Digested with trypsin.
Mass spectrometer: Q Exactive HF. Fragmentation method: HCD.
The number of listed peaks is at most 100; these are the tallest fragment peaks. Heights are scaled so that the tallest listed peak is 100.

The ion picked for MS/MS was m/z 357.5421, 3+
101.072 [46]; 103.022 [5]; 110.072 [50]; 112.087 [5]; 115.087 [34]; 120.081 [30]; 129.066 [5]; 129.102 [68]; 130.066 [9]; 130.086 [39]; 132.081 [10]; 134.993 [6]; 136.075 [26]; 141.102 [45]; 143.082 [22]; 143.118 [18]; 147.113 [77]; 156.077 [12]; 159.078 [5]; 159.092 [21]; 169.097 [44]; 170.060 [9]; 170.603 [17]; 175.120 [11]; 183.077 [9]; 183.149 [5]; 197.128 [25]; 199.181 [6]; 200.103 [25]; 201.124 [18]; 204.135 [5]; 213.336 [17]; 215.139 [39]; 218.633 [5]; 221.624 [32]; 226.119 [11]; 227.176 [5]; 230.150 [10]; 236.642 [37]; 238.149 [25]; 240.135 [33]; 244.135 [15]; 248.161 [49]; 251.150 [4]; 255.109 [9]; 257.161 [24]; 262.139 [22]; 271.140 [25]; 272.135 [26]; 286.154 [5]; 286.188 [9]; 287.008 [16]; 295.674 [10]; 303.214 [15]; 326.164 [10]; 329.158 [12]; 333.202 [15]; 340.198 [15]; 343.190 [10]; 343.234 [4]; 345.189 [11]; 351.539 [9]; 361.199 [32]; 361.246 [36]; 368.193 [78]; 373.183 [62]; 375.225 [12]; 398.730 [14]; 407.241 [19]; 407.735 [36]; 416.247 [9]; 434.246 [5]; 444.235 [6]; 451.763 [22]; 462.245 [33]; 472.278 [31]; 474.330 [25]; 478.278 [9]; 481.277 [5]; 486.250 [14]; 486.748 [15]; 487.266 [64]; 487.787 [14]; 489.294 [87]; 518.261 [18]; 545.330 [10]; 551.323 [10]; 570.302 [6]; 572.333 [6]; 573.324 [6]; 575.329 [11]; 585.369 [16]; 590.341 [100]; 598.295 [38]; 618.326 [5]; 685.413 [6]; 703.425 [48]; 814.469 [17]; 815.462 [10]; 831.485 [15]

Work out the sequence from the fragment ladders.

The neutral mass calculated from the precursor m/z 357.5421 and charge 3+ is 1069.604 Da.

y series (read from the C-terminus; start 19.018, water plus a proton):
y1 147.113: +128.095 = K
y2 303.214: +156.101 = R
y3 489.294: +186.080 = W
y4 590.341: +101.047 = T
y5 703.425: +113.084 = L/I
y6 831.485: +128.060 = Q
From the final y ion to the whole peptide (MH+): 239.13 = a stretch that the mass alone does not identify

b series, N-terminal end first, starting from the mass of a proton (1.007):
b2 169.097: +168.090 = perhaps A + P (order unknown)
b3 240.135: +71.038 = A
b4 368.193: +128.058 = Q
b5 481.277: +113.084 = L/I

Putting the steps together: <168.090>AQLTWRK. This is not a full sequence. Any L could be I.

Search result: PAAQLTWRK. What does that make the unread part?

The gap of 168.090 is PA, calculated 168.090.
The whole peptide comes to 1069.603 Da, against 1069.604 measured.

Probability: 99%
Fragment assignments: y4 at 590.341 | y3 at 489.294 | b4 at 368.193 | y1 at 147.113 | y1-H2O at 129.102 | y5 at 703.425 | imm(Q) at 101.072 | a2 at 141.102 | b2 at 169.097 | y1-NH3 at 130.086 | y6-NH3 2+ at 407.735 | b3 at 240.135 | internal AAQ at 271.140 | y7 2+ at 451.763 | imm(W) at 159.092 | y6-H2O 2+ at 407.241 | y2 at 303.214 | a4 at 340.198 | y6 at 831.485 | y4 2+ at 295.674 | p-H2O 3+ at 351.539 | y6 2+ at 416.247 | y8-H2O 2+ at 478.278 | y2-NH3 at 286.188 | internal TWR at 444.235 | y4-H2O at 572.333 | y5-H2O at 685.413 | b5 at 481.277 | imm(R-NH3) at 112.087